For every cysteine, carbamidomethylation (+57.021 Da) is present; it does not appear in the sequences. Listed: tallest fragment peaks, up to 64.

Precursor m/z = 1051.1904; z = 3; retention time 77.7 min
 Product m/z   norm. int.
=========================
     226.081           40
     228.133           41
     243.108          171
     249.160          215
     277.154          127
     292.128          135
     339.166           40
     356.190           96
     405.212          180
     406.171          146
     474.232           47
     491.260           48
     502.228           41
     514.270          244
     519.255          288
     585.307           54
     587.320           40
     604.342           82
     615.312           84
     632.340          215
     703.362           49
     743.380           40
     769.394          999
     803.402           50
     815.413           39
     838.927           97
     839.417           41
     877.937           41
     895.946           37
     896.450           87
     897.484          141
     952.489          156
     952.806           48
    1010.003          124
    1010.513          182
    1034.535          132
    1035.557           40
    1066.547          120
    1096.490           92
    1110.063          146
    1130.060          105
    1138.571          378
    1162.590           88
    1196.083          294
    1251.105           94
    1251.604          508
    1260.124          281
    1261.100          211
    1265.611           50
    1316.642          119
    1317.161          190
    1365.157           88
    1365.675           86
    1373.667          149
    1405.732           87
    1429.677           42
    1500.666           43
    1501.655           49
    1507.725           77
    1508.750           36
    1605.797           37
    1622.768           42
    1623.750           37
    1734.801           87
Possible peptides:
1. IYQNIQDGSLDLNAAESGVQHKPSAPQGGR with an M+1 precursor, fairly high
Mods: none | Elemental formula: C133H212N42O47 | Calculated monoisotopic mass: 3149.5490 Da | Intensity explained: 83% | Bond coverage: 20 of 29 | Precursor neutral mass: 3150.549 Da (M+1 peak)
Peak annotations:
228.133  NI internal
243.108  QN internal
249.160  a2
277.154  b2
292.128  YQ internal
356.190  QNI internal
405.212  b3
406.171  YQN internal
491.260  a4
502.228  b4-17
514.270  y5
519.255  b4
585.307  y6
604.342  a5
615.312  b5-17
632.340  b5
703.362  y14^2
743.380  b6-17
769.394  y8
803.402  y16^2
838.927  y17^2
895.946  y18^2
896.450  y18^2 isotope
897.484  y9
952.489  y19^2
1010.003  y20^2
1010.513  y20^2 isotope
1034.535  y10
1066.547  y21^2
1110.063  y22^2
1130.060  y23-17^2
1138.571  y23^2
1162.590  y11
1196.083  y24^2
1251.105  y25-18^2
1251.604  y25-17^2
1260.124  y25^2
1316.642  y26^2
1365.157  y27-17^2
1373.667  y27^2
1405.732  y14
1605.797  y16

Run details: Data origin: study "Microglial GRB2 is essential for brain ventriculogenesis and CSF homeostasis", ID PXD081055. The origin of the sample is Mus musculus. The sample: material: whole brain; genotype: wild type (Grb2 fl/fl control). Peptides were produced with trypsin as the protease. The instrument in this experiment was Q Exactive Plus; ions were fragmented by HCD.